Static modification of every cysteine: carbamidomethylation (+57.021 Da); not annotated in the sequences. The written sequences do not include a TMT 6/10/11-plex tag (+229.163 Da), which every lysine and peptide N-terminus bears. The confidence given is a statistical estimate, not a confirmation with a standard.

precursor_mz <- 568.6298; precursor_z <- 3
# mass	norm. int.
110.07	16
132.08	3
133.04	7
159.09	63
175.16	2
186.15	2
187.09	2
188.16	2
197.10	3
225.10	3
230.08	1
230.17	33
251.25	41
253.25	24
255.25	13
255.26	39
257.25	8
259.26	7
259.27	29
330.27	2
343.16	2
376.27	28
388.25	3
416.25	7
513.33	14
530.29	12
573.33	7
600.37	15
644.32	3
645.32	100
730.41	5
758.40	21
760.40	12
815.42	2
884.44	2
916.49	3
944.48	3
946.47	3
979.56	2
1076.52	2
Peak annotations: 110.07 (imm H) | 133.04 (imm C(cam)) | 159.09 (imm W) | 197.10 (internal SH-CO) | 225.10 (internal SH) | 230.08 (internal ND) | 230.17 (intact tag) | 343.16 (internal NDL) | 376.27 (y1) | 388.25 (a1) | 416.25 (b1) | 513.33 (y2) | 530.29 (b2) | 600.37 (y3) | 645.32 (b3) | 730.41 (a4) | 758.40 (b4) | 760.40 (y4) | 916.49 (a5) | 944.48 (b5) | 946.47 (y5)
Best candidate: WNDLWCSHK, 99%
Modified residues: only the fixed ones
Elemental formula: C72[13C]8H116N18[15N]2O19S
Precursor mass error: +1.2 ppm
Backbone bonds with an ion: 8 of 8
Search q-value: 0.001
Organism: Mytilus galloprovincialis
Neutral mass: 1702.868 Da
Order not fixed by the main ion series: none

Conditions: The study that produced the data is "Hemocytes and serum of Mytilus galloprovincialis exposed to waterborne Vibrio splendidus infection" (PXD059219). Species of origin: Mytilus galloprovincialis. Sample conditions: run type: fraction series; material: hemocytes; tmt mix: 5 control and 5 Vibrio splendidus infected pools; fraction: high pH fraction 8. Proteolysis: trypsin. The instrument in this experiment was LTQ Orbitrap Elite.